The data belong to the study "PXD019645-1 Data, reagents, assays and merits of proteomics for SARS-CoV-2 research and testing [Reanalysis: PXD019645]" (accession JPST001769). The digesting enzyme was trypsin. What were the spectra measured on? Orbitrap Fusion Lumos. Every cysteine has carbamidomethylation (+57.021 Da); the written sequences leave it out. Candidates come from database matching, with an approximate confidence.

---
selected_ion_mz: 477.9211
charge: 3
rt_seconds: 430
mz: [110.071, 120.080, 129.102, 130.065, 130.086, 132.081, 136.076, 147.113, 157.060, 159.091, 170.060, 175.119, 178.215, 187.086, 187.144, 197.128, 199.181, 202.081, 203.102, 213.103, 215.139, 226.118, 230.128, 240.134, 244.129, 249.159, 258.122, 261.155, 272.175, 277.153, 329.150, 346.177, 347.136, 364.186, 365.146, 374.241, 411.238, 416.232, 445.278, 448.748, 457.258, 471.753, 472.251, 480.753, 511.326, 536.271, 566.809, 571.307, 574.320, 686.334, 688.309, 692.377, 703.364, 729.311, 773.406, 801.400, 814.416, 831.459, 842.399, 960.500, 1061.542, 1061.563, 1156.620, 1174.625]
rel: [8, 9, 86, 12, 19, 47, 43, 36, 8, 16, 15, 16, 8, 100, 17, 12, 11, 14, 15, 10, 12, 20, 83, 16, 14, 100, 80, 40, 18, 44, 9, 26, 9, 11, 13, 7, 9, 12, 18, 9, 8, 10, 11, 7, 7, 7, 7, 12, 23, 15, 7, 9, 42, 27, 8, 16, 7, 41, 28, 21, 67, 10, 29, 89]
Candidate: AWLTEKEEALNK
Confidence in the match: almost certain
Monoisotopic mass: 1430.7405 Da
Explained intensity: 52%
Order not fixed by the main ion series: A1-W2
Annotated peaks:
m/z 129.102: y1-H2O
m/z 130.086: y1-NH3
m/z 147.113: y1
m/z 159.091: imm W
m/z 187.144: internal LT-CO
m/z 197.128: internal LT-H2O
m/z 215.139: internal LT
m/z 230.128: a2
m/z 244.129: y2-NH3
m/z 258.122: b2
m/z 261.155: y2
m/z 374.241: y3
m/z 416.232: y7++
m/z 445.278: y4
m/z 471.753: y8-H2O++
m/z 472.251: b4
m/z 480.753: y8++
m/z 574.320: y5
m/z 686.334: y6-NH3
m/z 703.364: y6
m/z 814.416: y7-NH3
m/z 831.459: y7
m/z 960.500: y8
m/z 1061.542: y9
m/z 1156.620: y10-H2O
m/z 1174.625: y10